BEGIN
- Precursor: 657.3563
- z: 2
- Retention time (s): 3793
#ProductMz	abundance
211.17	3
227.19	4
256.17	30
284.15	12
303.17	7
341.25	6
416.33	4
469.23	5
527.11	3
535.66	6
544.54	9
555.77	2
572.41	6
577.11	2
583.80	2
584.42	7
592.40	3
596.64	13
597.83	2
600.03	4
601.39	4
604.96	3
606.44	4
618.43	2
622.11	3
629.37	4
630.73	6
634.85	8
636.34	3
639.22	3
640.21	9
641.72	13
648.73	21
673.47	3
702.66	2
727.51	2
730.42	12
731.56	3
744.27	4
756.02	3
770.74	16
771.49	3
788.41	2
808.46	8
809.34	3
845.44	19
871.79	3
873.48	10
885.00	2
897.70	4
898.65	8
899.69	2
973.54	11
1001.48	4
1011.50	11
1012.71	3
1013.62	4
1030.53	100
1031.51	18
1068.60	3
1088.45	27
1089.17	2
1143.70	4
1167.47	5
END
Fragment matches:
  303.17 y3 +GVK
  416.33 y4 +I
  544.54 y5 +Q
  673.47 y6 +E
  730.42 y7 +G
  845.44 y8 +D
  973.54 y9 +Q
  1030.53 y10 +G
  1143.70 y11 +I
  284.15 b2 +[Carbamidomethyl]-LI
  341.25 b3 +G
  469.23 b4 +Q
  584.42 b5 +D
  898.65 b8 +GEQ
  1011.50 b9 +I
  1068.60 b10 +G
  1013.62 y10-NH3
  256.17 a2
  648.73 parent-H2O^2+
  731.56 y7 13C
  899.69 b8 13C
  1031.51 y10 13C
Proposed peptide: [Carbamidomethyl]-LIGQDGEQIGVK
Est. probability: 85%
Modifications: carbamidomethylation on the N-terminus; Chemical formula: C56H96N16O20; Theoretical neutral mass: 1312.6987 Da; Observed mass: 1312.698 Da; Residues whose order the peaks leave open: V11-K12

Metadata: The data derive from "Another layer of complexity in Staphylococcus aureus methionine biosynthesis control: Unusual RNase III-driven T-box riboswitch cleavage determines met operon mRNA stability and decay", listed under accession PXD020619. Organism: Staphylococcus aureus subsp. aureus str. Newman. Recorded for this sample: strain: Newman; material: cells; medium: chemically defined medium without methionine; treatment: methionine addition after methionine deprivation; dose: 10 mM methionine; time: 240 min after methionine addition; method: Orbitrap Elite, label-free. The peptides come from proteins digested with trypsin. Fragmentation = CID. Fragment tolerance: 0.5 m/z.